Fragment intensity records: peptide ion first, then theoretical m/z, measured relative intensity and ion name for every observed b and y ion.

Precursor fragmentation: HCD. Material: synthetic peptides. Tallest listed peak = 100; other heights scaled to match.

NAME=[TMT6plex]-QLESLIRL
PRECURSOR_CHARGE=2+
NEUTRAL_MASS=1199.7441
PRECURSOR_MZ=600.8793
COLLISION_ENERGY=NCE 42
Ion at 132.102, int. 7 "y1"
Ion at 288.203, int. 26 "y2"
Ion at 358.229, int. 89 "b1"
Ion at 401.287, int. 14 "y3"
Ion at 471.313, int. 38 "b2"
Ion at 514.371, int. 7 "y4"
Ion at 535.332, int. 12 "b7^2"
Ion at 600.355, int. 66 "b3"
Ion at 687.387, int. 100 "b4"
Ion at 730.446, int. 24 "y6"
Ion at 800.472, int. 55 "b5"
Ion at 843.530, int. 15 "y7"
Ion at 913.556, int. 17 "b6"

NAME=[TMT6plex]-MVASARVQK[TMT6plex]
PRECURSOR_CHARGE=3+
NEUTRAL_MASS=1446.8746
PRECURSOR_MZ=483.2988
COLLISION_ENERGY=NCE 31
Ion at 252.671, int. 9 "y2^2"
Ion at 302.205, int. 12 "y3^2"
Ion at 361.211, int. 37 "b1"
Ion at 376.276, int. 70 "y1"
Ion at 415.774, int. 7 "y5^2"
Ion at 423.247, int. 64 "b6^2"
Ion at 459.290, int. 15 "y6^2"
Ion at 460.279, int. 38 "b2"
Ion at 472.781, int. 8 "b7^2"
Ion at 494.809, int. 30 "y7^2"
Ion at 504.334, int. 100 "y2"
Ion at 531.316, int. 43 "b3"
Ion at 536.810, int. 19 "b8^2"
Ion at 544.343, int. 83 "y8^2"
Ion at 603.403, int. 65 "y3"
Ion at 618.348, int. 44 "b4"
Ion at 689.385, int. 23 "b5"

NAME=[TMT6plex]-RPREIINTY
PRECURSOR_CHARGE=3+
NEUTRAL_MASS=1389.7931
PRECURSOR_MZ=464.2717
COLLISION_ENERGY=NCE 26
Ion at 182.081, int. 31 "y1"
Ion at 193.639, int. 1 "b1^2"
Ion at 283.129, int. 18 "y2"
Ion at 320.216, int. 6 "b3^2"
Ion at 384.738, int. 6 "b4^2"
Ion at 386.271, int. 2 "b1"
Ion at 441.280, int. 5 "b5^2"
Ion at 497.822, int. 13 "b6^2"
Ion at 554.843, int. 100 "b7^2"
Ion at 605.367, int. 47 "b8^2"

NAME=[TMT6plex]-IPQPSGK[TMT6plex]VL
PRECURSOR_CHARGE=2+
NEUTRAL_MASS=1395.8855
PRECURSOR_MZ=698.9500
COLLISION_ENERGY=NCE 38
Ion at 231.170, int. 13 "y2"
Ion at 343.254, int. 100 "b1"
Ion at 415.271, int. 7 "y6^2"
Ion at 440.307, int. 3 "b2"
Ion at 527.827, int. 3 "y8^2"
Ion at 568.366, int. 7 "b3"
Ion at 583.869, int. 2 "b7^2"
Ion at 588.428, int. 2 "y3"
Ion at 633.403, int. 2 "b8^2"
Ion at 645.450, int. 5 "y4"
Ion at 732.482, int. 3 "y5"
Ion at 829.534, int. 38 "y6"
Ion at 957.593, int. 2 "y7"
Ion at 1054.646, int. 34 "y8"

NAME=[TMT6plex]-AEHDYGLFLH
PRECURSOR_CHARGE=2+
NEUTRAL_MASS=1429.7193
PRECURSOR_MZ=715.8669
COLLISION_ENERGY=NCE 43
Ion at 156.077, int. 100 "y1"
Ion at 269.161, int. 10 "y2"
Ion at 301.207, int. 13 "b1"
Ion at 416.229, int. 1 "y3"
Ion at 423.203, int. 13 "b5^2"
Ion at 430.250, int. 43 "b2"
Ion at 451.714, int. 50 "b6^2"
Ion at 567.309, int. 17 "b3"
Ion at 682.336, int. 65 "b4"
Ion at 845.399, int. 14 "b5"
Ion at 902.421, int. 40 "b6"
Ion at 1015.505, int. 9 "b7"
Ion at 1162.573, int. 2 "b8"

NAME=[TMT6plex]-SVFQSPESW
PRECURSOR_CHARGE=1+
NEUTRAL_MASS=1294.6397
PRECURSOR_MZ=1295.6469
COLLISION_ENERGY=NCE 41
Ion at 205.097, int. 5 "y1"
Ion at 292.129, int. 6 "y2"
Ion at 317.202, int. 100 "b1"
Ion at 416.271, int. 74 "b2"
Ion at 518.225, int. 1 "y4"
Ion at 563.339, int. 48 "b3"
Ion at 691.398, int. 27 "b4"
Ion at 778.430, int. 5 "b5"

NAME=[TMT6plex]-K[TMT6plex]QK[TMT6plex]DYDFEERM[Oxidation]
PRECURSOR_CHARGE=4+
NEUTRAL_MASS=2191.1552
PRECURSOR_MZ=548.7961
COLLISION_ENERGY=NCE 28
Ion at 166.053, int. 8 "y1"
Ion at 294.218, int. 5 "b1^2"
Ion at 322.154, int. 6 "y2"
Ion at 358.247, int. 3 "b2^2"
Ion at 396.595, int. 100 "b4^3"
Ion at 450.950, int. 3 "b5^3"
Ion at 451.197, int. 12 "y3"
Ion at 489.292, int. 76 "b6^3"
Ion at 538.315, int. 9 "b7^3"
Ion at 581.329, int. 47 "b8^3"
Ion at 624.343, int. 16 "b9^3"
Ion at 727.308, int. 12 "y5"
Ion at 803.374, int. 2 "y10^2"
Ion at 842.335, int. 2 "y6"
Ion at 1005.398, int. 10 "y7"

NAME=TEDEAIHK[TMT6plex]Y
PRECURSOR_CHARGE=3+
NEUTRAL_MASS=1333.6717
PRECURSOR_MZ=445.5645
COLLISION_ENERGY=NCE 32
Ion at 182.081, int. 37 "y1"
Ion at 231.098, int. 17 "b2"
Ion at 338.703, int. 61 "y3^2"
Ion at 395.245, int. 12 "y4^2"
Ion at 430.763, int. 18 "y5^2"
Ion at 495.285, int. 9 "y6^2"
Ion at 539.339, int. 77 "y2"
Ion at 552.798, int. 57 "y7^2"
Ion at 617.319, int. 26 "y8^2"
Ion at 676.398, int. 100 "y3"
Ion at 789.482, int. 15 "y4"
Ion at 860.519, int. 6 "y5"